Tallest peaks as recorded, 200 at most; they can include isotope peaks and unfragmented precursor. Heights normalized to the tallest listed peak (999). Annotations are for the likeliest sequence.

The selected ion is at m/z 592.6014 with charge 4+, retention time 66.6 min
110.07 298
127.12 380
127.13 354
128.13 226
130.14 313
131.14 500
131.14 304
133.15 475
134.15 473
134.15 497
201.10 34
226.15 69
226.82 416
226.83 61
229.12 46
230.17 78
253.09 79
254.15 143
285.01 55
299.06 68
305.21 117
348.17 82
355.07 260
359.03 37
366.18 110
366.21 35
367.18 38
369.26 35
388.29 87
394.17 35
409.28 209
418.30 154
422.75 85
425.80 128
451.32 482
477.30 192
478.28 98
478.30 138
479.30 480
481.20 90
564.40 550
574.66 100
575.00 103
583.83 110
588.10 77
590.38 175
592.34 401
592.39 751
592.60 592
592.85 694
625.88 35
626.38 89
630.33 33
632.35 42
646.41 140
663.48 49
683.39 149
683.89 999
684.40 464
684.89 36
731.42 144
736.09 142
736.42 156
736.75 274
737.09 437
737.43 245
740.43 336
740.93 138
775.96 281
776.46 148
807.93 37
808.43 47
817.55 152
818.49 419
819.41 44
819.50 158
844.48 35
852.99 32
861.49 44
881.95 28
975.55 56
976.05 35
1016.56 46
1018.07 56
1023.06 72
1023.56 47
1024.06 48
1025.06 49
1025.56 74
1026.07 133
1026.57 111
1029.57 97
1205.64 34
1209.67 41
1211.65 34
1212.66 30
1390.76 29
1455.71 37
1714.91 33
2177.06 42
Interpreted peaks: 127.12 is reporter; 127.13 is reporter; 128.13 is reporter; 130.14 is reporter; 131.14 is reporter; 131.14 is reporter; 133.15 is reporter; 134.15 is reporter; 134.15 is reporter; 305.21 is intact tag; 366.21 is y6²⁺; 418.30 is b1; 422.75 is y7²⁺; 478.28 is y8-H2O²⁺; 574.66 is y12³⁺; 575.00 is y12³⁺+i; 588.10 is prec-H2O⁴⁺; 592.60 is prec⁴⁺; 632.35 is y5; 646.41 is b3; 731.42 is y6; 844.48 is b5-NH3; 852.99 is y12-NH3²⁺; 861.49 is b5; 975.55 is y14²⁺; 976.05 is y14²⁺+i
Peptide candidates: {"(+304.21)-LLDQSTK(+304.21)EIVETARR": "very likely"}
Mods: a TMTpro tag on the N-terminus and a TMTpro tag on K7 | Calculated monoisotopic mass: 2366.3779 Da | Error: -0.6 ppm | Matched intensity: 30% | Source protein: Small ribosomal subunit protein uS10 (rpsJ, Q6MJ14) | Position in protein: 17-31 | Order taken from the database: L2-D3, Q4-S5, T6-E8, E11-R15

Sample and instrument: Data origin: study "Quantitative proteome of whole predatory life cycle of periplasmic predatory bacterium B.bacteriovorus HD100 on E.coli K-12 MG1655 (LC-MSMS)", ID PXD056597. Species: Bdellovibrio bacteriovorus HD100. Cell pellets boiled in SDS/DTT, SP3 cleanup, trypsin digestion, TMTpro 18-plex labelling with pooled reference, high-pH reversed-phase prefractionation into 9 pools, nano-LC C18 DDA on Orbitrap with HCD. The sample: strain: HD100 and K-12 MG1655; material: cell pellet; genotype: wild type; medium: Ca/HEPES buffer. For digestion, trypsin was used. Acquired on Orbitrap Fusion Lumos.